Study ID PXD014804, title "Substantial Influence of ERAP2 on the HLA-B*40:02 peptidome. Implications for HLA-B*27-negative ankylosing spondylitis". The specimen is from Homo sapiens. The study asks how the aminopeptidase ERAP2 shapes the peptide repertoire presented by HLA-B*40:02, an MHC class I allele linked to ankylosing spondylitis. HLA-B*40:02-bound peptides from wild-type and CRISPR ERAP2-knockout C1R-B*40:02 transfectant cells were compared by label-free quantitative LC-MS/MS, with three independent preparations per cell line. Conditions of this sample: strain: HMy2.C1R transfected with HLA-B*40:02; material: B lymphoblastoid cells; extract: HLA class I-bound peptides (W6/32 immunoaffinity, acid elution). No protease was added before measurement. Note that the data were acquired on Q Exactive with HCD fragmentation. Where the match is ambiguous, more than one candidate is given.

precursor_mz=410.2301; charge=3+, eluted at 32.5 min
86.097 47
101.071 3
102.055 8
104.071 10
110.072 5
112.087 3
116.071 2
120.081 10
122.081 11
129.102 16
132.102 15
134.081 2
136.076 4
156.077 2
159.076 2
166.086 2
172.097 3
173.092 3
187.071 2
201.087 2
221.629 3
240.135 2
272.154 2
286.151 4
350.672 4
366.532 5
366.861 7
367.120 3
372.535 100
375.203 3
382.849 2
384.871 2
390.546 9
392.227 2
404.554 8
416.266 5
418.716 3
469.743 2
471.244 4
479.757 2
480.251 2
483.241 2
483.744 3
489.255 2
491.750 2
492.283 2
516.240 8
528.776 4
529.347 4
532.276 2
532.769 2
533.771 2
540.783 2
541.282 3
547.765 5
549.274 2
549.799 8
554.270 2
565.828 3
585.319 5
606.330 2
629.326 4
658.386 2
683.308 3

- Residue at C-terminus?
  The residue is leucine or isoleucine (L/I).

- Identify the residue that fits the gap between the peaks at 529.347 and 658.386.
  Gap: 129.039 | Match: glutamate (E) | Residue mass: 129.043

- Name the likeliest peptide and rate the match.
  - REREELQRL (99%)

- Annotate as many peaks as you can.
  immonium L/I 86.10 | immonium Q 101.07 | immonium E 102.06 | immonium R-NH3 112.09 | y1 132.10 | b3^2 221.63 | b2 286.15 | b5^2 350.67 | prec-NH3^3 404.55 | y3 416.27 | b7^2 471.24 | y4 529.35 | b8-NH3^2 540.78 | b4-NH3 554.27 | y5 658.39 | b5-NH3 683.31

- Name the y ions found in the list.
  y1, y3, y4 and y5.

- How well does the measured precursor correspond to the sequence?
  Theory gives m/z 410.2301; the error is then +0.1 ppm.

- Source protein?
  Protein KRI1 homolog (KRI1, Q8N9T8), residues 24 to 32.